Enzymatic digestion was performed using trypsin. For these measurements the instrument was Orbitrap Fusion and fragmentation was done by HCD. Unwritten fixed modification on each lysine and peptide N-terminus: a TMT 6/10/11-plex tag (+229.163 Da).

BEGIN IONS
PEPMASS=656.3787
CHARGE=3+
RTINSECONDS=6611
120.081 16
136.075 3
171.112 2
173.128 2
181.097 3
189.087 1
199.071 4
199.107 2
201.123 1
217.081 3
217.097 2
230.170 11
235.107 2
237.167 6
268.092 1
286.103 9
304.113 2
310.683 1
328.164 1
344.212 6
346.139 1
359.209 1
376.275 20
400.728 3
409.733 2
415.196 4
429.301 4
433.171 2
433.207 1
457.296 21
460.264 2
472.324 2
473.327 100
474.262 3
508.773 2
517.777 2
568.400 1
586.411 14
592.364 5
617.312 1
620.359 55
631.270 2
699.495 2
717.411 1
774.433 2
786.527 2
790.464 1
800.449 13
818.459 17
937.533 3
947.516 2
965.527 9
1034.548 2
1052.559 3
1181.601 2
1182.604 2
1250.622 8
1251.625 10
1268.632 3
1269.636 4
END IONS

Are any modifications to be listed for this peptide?
No, there is none to report.

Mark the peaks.
376.275 = y1 +K | 473.327 = y2 +P | 237.167 = y2++ | 586.411 = y3 +I | 699.495 = y4 +I | 786.527 = y5 +S | 344.212 = b1 +N | 457.296 = b2 +L | 620.359 = b3 +Y | 717.411 = b4 +P | 818.459 = b5 +T | 965.527 = b6 +F | 1052.559 = b7 +S | 1181.601 = b8 +E | 1268.632 = b9 +S | 568.400 = y3-H2O | 800.449 = b5-H2O | 947.516 = b6-H2O | 1034.548 = b7-H2O | 1250.622 = b9-H2O | 429.301 = a2 | 592.364 = a3 | 790.464 = a5 | 937.533 = a6 | 171.112 = int(PT-CO) | 173.128 = int(SI-CO) | 181.097 = int(PT-H2O) | 189.087 = int(SE-CO) | 199.071 = int(SE-H2O) | 199.107 = int(PT) | 201.123 = int(SI) | 217.081 = int(SE) | 217.097 = int(FS-H2O) | 235.107 = int(FS) | 286.103 = int(SES-H2O) | 304.113 = int(SES) | 433.207 = int(PTFS) | 120.081 = imm(F) | 136.075 = imm(Y) | 230.170 = whole tag | 1182.604 = b8 isotope | 1251.625 = b9-H2O isotope | 1269.636 = b9 isotope

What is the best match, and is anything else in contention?
NLYPTFSESIIPK
Confidence: 0.99
Competing matches: none

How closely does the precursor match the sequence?
-1.9 ppm, based on a calculated m/z of 656.3800.